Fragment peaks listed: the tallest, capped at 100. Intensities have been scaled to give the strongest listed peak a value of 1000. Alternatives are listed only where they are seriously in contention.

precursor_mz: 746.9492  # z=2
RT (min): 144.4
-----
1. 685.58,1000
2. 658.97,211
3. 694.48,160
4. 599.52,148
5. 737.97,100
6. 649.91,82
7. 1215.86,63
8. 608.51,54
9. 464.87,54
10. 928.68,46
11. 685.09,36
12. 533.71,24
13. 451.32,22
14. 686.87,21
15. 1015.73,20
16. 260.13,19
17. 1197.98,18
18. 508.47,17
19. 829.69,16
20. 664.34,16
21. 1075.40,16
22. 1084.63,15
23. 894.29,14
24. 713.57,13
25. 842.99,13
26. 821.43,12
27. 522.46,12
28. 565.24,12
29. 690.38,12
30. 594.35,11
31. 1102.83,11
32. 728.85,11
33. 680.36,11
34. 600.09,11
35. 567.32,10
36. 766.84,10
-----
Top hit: [TMTpro]-LIGQIVSSITAS
Reliability: probable, 90%
Modifications: a TMTpro tag on the N-terminus | Chemical formula: C60[13C]7H118N14[15N]2O21 | Theoretical neutral mass: 1491.8833 Da | Matched intensity: 10% | Backbone bonds with an ion: 3 of 11 | Measured neutral mass: 1491.884 Da | Peptide ends: one end was not made by the enzyme | Residues whose order the peaks leave open: L1-V6, S8-I9, T10-S12
Ion assignments:
737.97 → prec-H2O++
928.68 → b6+
1015.73 → b7+
1215.86 → b9+

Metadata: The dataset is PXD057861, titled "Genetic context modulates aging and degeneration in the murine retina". This one is from Mus musculus. Proteomics part of a multi-omics study of retinal aging across nine genetically diverse mouse strains (C57BL/6J, 129S1/SvImJ, NZO/HlLtJ, WSB/EiJ, CAST/EiJ, PWK/PhJ, NOD/ShiLtJ, A/J, BALB/cJ) at 4, 12 and 18+ months in both sexes. Retinal samples were randomized into TMTpro 16-plex multiplexes with a pooled carrier channel, so each run mixes strains and ages. Experimental condition: material: retina; mixed conditions: nine mouse strains at 4, 12 and 18 months, both sexes, plus pooled carrier channel. Digestion of the proteins employed trypsin. Fragmentation by CID; spectra measured on Orbitrap Eclipse. Low-resolution MS/MS; allow 0.5 m/z on fragment masses.